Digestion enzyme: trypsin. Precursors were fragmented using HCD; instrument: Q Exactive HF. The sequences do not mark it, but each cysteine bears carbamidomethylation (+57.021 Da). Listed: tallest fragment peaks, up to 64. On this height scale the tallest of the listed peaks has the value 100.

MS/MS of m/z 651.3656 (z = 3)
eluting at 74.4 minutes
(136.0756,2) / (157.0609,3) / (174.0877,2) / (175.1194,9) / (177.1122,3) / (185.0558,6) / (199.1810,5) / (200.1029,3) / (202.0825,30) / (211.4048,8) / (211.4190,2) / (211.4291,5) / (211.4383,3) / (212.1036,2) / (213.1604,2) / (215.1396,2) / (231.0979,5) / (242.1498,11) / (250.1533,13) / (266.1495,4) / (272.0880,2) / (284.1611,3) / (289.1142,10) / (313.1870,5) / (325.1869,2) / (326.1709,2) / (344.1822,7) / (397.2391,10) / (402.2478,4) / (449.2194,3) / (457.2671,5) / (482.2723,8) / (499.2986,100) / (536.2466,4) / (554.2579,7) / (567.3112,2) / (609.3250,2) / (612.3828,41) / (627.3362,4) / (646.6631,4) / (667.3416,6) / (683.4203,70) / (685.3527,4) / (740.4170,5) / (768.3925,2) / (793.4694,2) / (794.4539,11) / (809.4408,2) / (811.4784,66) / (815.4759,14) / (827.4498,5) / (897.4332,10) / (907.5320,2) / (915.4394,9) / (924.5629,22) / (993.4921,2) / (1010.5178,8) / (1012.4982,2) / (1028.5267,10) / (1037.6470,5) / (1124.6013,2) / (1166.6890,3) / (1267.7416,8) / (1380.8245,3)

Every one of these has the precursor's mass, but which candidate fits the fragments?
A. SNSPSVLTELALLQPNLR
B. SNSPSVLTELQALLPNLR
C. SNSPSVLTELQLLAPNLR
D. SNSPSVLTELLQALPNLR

SNSPSVLTELLQALPNLR, option D. Matched b and y ions by option: 14 for A, 15 for B, 15 for C and 17 for D.

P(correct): 99%
Fragment assignments: y4 at 499.2986 | y6 at 683.4203 | y7 at 811.4784 | y5 at 612.3828 | b2 at 202.0825 | y8 at 924.5629 | y4^2 at 250.1533 | y7-NH3 at 794.4539 | int(LQ) at 242.1498 | b9-H2O at 897.4332 | b10 at 1028.5267 | b3 at 289.1142 | b9 at 915.4394 | y1 at 175.1194 | y4-NH3 at 482.2723 | b10-H2O at 1010.5178 | y11 at 1267.7416 | int(LTE) at 344.1822 | b6-H2O at 554.2579 | b2-NH3 at 185.0558 | b7-H2O at 667.3416 | int(TE) at 231.0979 | y9 at 1037.6470 | int(LTEL) at 457.2671 | int(LQA) at 313.1870 | int(PSV-H2O) at 266.1495 | int(PSVLTE) at 627.3362 | y3 at 402.2478 | b7 at 685.3527 | y10 at 1166.6890 | y12 at 1380.8245 | int(QA) at 200.1029 | int(PSV) at 284.1611 | a2 at 174.0877 | int(LT) at 215.1396 | int(LTE-H2O) at 326.1709 | y8-NH3 at 907.5320 | int(PN) at 212.1036 | int(VL) at 213.1604 | b3-NH3 at 272.0880 | int(LPN) at 325.1869 | b8-H2O at 768.3925